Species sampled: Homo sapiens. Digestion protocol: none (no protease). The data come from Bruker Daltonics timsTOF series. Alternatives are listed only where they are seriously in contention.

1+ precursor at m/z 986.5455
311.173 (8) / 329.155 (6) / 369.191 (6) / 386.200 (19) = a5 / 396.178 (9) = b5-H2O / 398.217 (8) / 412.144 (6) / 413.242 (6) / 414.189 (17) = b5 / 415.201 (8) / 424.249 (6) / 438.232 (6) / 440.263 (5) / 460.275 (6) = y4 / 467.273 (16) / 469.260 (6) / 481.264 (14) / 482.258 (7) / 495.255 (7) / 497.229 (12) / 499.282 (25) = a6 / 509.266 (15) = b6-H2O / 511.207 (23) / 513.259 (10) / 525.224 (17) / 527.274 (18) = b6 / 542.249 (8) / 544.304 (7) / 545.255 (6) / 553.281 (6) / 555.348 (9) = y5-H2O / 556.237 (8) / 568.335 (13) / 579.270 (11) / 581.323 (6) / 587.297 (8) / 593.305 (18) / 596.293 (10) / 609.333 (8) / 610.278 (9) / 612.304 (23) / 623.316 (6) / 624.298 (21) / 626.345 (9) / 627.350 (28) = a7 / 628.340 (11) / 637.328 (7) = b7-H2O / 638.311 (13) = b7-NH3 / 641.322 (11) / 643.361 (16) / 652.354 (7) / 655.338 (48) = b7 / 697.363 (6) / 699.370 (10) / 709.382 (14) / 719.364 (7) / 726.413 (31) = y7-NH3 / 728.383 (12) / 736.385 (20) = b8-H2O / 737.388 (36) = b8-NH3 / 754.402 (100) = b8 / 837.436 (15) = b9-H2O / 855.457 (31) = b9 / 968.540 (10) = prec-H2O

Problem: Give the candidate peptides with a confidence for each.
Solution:
1) GEGGLLQVTL (0.99)

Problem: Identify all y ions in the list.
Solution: y4.

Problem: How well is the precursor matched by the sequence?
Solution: Error -6.3 ppm vs. calculated m/z 986.5517.

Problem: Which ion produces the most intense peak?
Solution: m/z 754.402 represents b8, namely the first 8 residues (GEGGLLQV), charge 1+.

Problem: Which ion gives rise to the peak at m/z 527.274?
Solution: At m/z 527.274 the ion is b6, which denotes the first 6 residues (GEGGLL), charge 1+.